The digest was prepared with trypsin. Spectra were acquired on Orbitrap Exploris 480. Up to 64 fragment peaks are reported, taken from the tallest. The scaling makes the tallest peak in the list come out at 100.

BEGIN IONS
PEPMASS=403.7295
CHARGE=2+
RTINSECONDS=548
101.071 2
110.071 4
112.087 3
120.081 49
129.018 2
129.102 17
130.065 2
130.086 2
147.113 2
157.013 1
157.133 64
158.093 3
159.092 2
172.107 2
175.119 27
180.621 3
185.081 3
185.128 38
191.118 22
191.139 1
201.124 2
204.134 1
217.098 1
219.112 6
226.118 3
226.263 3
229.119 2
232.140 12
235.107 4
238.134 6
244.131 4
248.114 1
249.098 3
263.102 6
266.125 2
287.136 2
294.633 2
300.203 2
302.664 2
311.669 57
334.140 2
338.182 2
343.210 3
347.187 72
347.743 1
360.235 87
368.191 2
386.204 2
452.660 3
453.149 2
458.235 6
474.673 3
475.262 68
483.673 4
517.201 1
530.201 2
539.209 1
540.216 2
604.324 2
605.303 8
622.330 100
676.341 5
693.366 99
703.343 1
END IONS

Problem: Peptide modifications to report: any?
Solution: No, none to report.

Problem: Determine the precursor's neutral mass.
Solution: 805.444 Da, found by subtracting 1.00728 from the m/z and multiplying the difference by 2.

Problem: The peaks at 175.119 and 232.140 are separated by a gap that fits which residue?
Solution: The spacing of 57.021 matches glycine (G), whose residue mass is 57.021.

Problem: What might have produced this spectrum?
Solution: IAFDKGR [99%]

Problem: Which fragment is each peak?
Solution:
| m/z | ion |
|---|---|
| 112.087 | imm. R-17 |
| 120.081 | imm. F |
| 157.133 | a2 |
| 158.093 | y1-17 |
| 175.119 | y1 |
| 185.128 | b2 |
| 191.118 | int(AF-28) |
| 219.112 | int(AF) |
| 232.140 | y2 |
| 235.107 | int(FD-28) |
| 238.134 | y4^2 |
| 244.131 | int(DK) |
| 263.102 | int(FD) |
| 302.664 | y5-18^2 |
| 311.669 | y5^2 |
| 334.140 | int(AFD) |
| 338.182 | y6-18^2 |
| 343.210 | y3-17 |
| 347.187 | y6^2 |
| 360.235 | y3 |
| 458.235 | y4-17 |
| 475.262 | y4 |
| 604.324 | y5-18 |
| 605.303 | y5-17 |
| 622.330 | y5 |
| 676.341 | y6-17 |
| 693.366 | y6 |

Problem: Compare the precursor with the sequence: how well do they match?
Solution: Compared with the calculated m/z (403.7296), the error amounts to -0.2 ppm.

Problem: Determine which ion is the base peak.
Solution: The signal at m/z 622.330 is annotated y5: the last 5 residues (FDKGR), charge 1+.

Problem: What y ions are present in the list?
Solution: y1, y2, y3, y4, y5 and y6.